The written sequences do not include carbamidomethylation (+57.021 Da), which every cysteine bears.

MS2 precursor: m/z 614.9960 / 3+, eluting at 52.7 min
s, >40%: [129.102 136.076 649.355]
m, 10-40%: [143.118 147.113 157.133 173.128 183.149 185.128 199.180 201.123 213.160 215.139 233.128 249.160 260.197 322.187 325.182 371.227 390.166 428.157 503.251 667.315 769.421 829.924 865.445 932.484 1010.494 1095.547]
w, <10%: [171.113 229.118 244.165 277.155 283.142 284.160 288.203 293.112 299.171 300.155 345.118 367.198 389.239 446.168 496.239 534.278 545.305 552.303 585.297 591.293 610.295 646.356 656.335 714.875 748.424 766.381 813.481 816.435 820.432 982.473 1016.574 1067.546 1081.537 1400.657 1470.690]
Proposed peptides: {"LAVDRVDYYVPYELK": "confident, 99%"}
Formula: C87H131N19O25
Calculated monoisotopic mass: 1841.9564 Da
Precursor mass error: +5.3 ppm
Explained intensity: 60%
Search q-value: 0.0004
Order not shown by the fragments: V3-D7
Annotated peaks:
ion	m/z
y1-H2O+	129.102
imm Y	136.076
internal AV-CO	143.118
y1+	147.113
a2+	157.133
internal AV	171.113
b2+	185.128
y2+	260.197
internal YE	293.112
y5++	325.182
y3-H2O+	371.227
y3+	389.239
internal PYE	390.166
internal PYEL	503.251
y4+	552.303
y5+	649.355
y6+	748.424
b7+	769.421
y13++	829.924
y14++	865.445
b8+	932.484
a9+	1067.546
b9+	1095.547

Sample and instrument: Protein cleavage by trypsin. The measurements were made on Q Exactive HF.